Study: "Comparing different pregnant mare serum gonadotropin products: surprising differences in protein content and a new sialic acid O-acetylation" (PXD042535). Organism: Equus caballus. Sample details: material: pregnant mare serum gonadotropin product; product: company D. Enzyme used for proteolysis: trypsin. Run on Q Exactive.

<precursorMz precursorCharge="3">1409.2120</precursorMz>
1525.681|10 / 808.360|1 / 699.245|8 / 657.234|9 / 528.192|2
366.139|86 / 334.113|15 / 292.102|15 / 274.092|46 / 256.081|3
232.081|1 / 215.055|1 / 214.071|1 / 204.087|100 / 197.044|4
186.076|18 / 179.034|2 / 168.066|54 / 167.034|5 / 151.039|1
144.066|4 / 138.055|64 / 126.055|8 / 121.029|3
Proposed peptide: unassigned